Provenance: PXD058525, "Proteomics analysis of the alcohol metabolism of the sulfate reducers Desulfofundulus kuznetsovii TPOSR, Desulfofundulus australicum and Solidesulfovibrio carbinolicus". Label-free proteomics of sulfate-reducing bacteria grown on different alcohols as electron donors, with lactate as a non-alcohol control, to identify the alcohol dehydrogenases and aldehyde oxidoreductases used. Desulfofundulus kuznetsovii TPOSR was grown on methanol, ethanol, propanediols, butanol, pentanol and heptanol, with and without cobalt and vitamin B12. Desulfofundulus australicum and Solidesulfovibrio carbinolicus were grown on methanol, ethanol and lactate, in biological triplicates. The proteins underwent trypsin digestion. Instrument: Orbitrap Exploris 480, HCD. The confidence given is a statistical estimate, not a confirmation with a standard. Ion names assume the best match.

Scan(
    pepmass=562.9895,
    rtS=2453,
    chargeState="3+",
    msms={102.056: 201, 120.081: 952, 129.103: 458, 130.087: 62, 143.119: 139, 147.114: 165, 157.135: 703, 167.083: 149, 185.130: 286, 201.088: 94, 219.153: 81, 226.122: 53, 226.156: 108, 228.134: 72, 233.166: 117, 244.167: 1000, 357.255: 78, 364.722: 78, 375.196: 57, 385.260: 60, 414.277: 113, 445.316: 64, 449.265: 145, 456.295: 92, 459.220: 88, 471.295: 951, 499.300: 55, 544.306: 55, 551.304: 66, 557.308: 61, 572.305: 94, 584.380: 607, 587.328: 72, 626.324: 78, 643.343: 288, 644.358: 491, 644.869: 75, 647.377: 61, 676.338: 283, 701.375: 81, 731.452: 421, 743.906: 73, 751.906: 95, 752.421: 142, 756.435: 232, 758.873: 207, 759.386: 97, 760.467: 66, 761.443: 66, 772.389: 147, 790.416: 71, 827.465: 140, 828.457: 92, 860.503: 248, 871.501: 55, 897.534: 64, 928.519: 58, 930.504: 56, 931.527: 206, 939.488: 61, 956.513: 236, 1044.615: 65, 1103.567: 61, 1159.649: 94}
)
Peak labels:
  147.114 y1 +K
  244.167 y2 +P
  357.255 y3 +L
  414.277 y4 +G
  471.295 y5 +G
  584.380 y6 +L
  731.452 y7 +F
  860.503 y8 +E
  931.527 y9 +A
  1044.615 y10 +I
  1159.649 y11 +D
  751.906 y14(2+) +TNK
  185.130 b2 +AL
  643.343 b6
  756.435 b7 +I
  827.465 b8 +A
  956.513 b9 +E
  1103.567 b10 +F
  129.103 y1-H2O
  130.087 y1-NH3
  226.156 y2-H2O
  626.324 b6-NH3
  939.488 b9-NH3
  157.135 a2
  928.519 a9
  557.308 prec-NH3(3+)
  201.088 internal-AE
  228.134 internal-LGG
  459.220 internal-TNKD
  102.056 immonium E
  120.081 immonium F
Assignment: ALTNKDIAEFLGGLPK
ID confidence: 99%
Modifications: none
Chemical formula: C77H127N19O23
Mass error: +6.8 ppm
Bond coverage: 12 of 15
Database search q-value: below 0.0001
Source protein: Nitrogen fixation protein NifU (nifU, A0A4P6HJT1)
Protein positions: 85-100
Observed mass: 1685.947 Da
Order taken from the database: A1-L2, T3-K5
Another precursor seems to contribute: GKDIVFVGGGIGMAPLR [z=3] - y3 385.260, y4 456.295, y6 644.358, b10 930.504